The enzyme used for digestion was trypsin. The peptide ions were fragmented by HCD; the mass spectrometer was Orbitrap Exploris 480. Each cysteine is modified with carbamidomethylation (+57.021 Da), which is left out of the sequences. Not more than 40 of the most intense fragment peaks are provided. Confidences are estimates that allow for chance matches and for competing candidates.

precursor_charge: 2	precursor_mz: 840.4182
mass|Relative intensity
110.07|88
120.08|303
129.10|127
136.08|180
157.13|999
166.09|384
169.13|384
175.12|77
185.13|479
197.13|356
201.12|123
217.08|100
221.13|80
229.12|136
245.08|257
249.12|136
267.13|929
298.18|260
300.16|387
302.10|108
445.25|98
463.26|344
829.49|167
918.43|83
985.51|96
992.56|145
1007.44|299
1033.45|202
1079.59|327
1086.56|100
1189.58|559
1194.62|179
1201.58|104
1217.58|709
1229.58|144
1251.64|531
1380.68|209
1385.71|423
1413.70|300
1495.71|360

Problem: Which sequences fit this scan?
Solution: ALDEGDSYRPLPVTF
Estimated confidence: 99%

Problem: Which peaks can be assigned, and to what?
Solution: y1 (166.09); y2 (267.13); y4 (463.26); y7 (829.49); y8 (992.56); y9 (1079.59); y10 (1194.62); y11 (1251.64); y12 (1380.68); y13 (1495.71); b2 (185.13); b3 (300.16); b9 (1007.44); b11 (1217.58); b13 (1413.70); y2-H2O (249.12); y4-H2O (445.25); a2 (157.13); a11 (1189.58); a13 (1385.71); internal PV-CO (169.13); internal PV (197.13); internal VT (201.12); internal DE-CO (217.08); internal LD (229.12); internal DE (245.08); internal PVT (298.18); internal DEG (302.10); F immonium (120.08); Y immonium (136.08)

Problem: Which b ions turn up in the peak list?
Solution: b2, b3, b9, b11 and b13.

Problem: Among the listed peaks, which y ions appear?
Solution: y1, y2, y4, y7, y8, y9, y10, y11, y12 and y13.